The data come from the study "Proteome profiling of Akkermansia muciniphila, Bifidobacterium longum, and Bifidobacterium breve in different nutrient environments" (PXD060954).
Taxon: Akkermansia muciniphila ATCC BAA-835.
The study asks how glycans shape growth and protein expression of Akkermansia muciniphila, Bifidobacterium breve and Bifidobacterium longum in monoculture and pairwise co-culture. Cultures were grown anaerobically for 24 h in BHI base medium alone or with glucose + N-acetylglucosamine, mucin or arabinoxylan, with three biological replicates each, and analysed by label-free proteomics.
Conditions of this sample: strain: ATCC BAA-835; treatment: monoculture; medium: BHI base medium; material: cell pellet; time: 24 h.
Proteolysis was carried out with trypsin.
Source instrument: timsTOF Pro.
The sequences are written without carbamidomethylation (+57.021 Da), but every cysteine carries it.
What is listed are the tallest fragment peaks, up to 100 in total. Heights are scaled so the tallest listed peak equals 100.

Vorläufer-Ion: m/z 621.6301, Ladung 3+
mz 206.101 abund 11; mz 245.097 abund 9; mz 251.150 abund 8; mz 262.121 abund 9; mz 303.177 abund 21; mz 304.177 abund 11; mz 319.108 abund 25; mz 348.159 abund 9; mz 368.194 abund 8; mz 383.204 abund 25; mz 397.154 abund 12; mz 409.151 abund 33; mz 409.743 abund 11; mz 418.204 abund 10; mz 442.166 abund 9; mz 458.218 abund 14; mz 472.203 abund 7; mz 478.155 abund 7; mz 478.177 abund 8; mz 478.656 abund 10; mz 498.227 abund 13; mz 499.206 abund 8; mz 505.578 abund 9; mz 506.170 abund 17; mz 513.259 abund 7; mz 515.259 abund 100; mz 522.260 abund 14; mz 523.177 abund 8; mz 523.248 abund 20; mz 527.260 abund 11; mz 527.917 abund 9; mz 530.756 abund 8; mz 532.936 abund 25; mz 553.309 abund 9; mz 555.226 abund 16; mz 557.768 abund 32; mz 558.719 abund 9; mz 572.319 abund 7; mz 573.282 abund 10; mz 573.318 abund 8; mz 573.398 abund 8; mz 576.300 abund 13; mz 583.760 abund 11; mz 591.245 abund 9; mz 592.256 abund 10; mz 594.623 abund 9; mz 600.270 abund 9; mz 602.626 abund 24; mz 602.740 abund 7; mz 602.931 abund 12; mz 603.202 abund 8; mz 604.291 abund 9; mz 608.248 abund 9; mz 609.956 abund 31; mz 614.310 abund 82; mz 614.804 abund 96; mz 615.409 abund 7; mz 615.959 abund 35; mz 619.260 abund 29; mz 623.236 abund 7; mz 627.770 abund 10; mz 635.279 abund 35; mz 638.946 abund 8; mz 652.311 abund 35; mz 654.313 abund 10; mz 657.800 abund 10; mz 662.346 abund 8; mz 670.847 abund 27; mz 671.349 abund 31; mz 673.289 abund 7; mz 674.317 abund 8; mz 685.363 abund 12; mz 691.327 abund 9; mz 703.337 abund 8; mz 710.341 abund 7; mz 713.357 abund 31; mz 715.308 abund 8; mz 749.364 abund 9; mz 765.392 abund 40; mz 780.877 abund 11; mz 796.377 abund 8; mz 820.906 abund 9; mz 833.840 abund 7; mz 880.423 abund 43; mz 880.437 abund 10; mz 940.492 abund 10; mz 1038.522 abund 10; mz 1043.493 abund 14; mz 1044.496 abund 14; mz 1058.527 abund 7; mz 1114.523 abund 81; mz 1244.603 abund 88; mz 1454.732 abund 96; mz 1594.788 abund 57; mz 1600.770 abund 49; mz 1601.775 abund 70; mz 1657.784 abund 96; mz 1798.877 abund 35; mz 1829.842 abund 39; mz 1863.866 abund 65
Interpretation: GFGM[Oxidation]NILAYDLHPDQR
How sure: 99%
Mods: oxidation on M4; Molecular formula: C82H123N23O25S; Cleavages seen: 13 of 15; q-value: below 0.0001; Source protein: 2,3-bisphosphoglycerate-dependent phosphoglycerate mutase (gpmA, B2UQ72); Location: 432-447; Protein's organism: Akkermansia muciniphila; Neutral mass: 1861.868 Da; Residues the ladder does not order: F2-G3, Q15-R16
Matched peaks:
251.150,LH internal
262.121,b(3)
303.177,y(2)
319.108,GM[Oxidation]N internal
383.204,y(6)++
409.151,b(4)
418.204,y(3)
498.227,y(4)-NH3
506.170,b(5)-NH3
515.259,y(4)
557.768,y(9)++
602.626,y(15)+++
614.310,y(10)++
615.959,prec-NH3+++
619.260,b(6)-NH3
635.279,y(5)-NH3
652.311,y(5)
662.346,y(11)-NH3++
670.847,y(11)++
671.349,y(11)++ isotope
685.363,b(7)-CH4SO
749.364,b(7)
765.392,y(6)
820.906,y(14)-H2O++
880.423,y(7)
1043.493,y(8)
1044.496,y(8) isotope
1114.523,y(9)
1454.732,y(12)
1594.788,y(14)-CH4SO
1601.775,y(13)